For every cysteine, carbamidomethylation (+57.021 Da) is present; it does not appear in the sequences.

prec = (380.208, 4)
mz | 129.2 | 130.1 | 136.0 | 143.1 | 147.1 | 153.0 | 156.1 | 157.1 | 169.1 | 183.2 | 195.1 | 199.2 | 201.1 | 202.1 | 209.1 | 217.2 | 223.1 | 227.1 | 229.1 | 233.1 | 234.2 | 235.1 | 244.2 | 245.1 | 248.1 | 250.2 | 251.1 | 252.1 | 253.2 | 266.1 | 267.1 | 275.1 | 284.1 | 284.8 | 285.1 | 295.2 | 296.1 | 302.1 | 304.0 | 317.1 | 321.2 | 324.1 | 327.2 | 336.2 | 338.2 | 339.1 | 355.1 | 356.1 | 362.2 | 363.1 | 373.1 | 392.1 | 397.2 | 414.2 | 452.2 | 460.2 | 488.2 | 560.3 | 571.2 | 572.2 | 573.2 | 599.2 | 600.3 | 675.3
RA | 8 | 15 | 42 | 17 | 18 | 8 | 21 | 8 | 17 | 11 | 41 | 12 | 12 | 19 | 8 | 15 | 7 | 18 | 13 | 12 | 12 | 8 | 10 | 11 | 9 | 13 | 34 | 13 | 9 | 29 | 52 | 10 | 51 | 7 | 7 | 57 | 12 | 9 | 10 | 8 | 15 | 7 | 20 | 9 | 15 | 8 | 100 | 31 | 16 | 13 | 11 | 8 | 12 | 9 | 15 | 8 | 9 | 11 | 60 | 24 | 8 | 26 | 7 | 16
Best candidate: ESRPFILDYLHK
Probability correct: 99%
Alternative assignments: none found
Formula: C71H108N18O19
Theoretical neutral mass: 1516.8038 Da
Matched intensity: 31%
Bond coverage: 7 of 11
Taxon: Escherichia coli
Ions assigned:
136.0 → imm(Y)
147.1 → y1
217.2 → b2
266.1 → y2-H2O
284.1 → y2
355.1 → b3-H2O
356.1 → b3-H2O+i
373.1 → b3
397.2 → y3
560.3 → y4
599.2 → b5-H2O
675.3 → y5

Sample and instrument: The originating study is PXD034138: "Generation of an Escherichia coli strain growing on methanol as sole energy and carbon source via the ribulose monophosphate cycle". The sample comes from Escherichia coli. The sample: material: cells. The sample was digested using trypsin. Spectra from Orbitrap Fusion Lumos. Low-resolution MS/MS; allow 0.5 m/z on fragment masses.